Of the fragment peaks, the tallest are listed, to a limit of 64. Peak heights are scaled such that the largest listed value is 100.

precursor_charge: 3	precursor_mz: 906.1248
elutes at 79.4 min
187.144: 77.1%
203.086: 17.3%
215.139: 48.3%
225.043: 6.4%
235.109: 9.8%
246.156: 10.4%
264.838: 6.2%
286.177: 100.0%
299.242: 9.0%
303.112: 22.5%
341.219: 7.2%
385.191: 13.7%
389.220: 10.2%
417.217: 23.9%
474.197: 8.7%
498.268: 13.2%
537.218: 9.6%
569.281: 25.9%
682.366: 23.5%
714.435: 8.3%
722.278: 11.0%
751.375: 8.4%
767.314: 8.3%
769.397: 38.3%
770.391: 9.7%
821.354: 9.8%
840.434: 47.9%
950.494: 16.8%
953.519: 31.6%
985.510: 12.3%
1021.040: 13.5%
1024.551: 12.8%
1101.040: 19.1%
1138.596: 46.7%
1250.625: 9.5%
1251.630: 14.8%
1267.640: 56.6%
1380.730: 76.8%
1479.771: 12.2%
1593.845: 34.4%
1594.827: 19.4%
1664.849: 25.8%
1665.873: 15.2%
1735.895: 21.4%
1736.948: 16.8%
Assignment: TIAMVC(+57.02)AAYAANVLENALASLGHEAR - high, 99%
Formula: C116H190N34O37S2; Monoisotopic mass: 2715.3473 Da; Bond coverage: 18 of 25; Source protein: Vacuolar protein sorting-associated protein 74 (FUG_LOCUS356339, A0A4U9FDY5)
Assigned peaks:
187.144: 77.1% <a2>
203.086: 17.3% <int. AM>
215.139: 48.3% <b2>
225.043: 6.4% <?>
235.109: 9.8% <int. AY>
246.156: 10.4% <y2>
264.838: 6.2% <?>
286.177: 100.0% <b3>
299.242: 9.0% <?>
303.112: 22.5% <int. C(+57.02)AA>
341.219: 7.2% <?>
385.191: 13.7% <?>
389.220: 10.2% <a4>
417.217: 23.9% <b4>
474.197: 8.7% <?>
498.268: 13.2% <?>
537.218: 9.6% <?>
569.281: 25.9% <y5>
682.366: 23.5% <y6>
714.435: 8.3% <?>
722.278: 11.0% <?>
751.375: 8.4% <?>
767.314: 8.3% <?>
769.397: 38.3% <y7>
770.391: 9.7% <?>
821.354: 9.8% <?>
840.434: 47.9% <y8>
950.494: 16.8% <?>
953.519: 31.6% <y9>
985.510: 12.3% <y19 2+>
1021.040: 13.5% <y20 2+>
1024.551: 12.8% <y10>
1101.040: 19.1% <y21 2+>
1138.596: 46.7% <y11>
1250.625: 9.5% <y12-NH3>
1251.630: 14.8% <y24 2+>
1267.640: 56.6% <y12>
1380.730: 76.8% <y13>
1479.771: 12.2% <?>
1593.845: 34.4% <y15>
1594.827: 19.4% <?>
1664.849: 25.8% <?>
1665.873: 15.2% <?>
1735.895: 21.4% <y17>
1736.948: 16.8% <?>

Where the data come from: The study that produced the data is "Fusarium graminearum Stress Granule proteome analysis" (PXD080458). The sample was obtained from Fusarium graminearum. The sample: extract: stress granule-enriched fraction. Enzyme: trypsin. These spectra were measured on Q Exactive.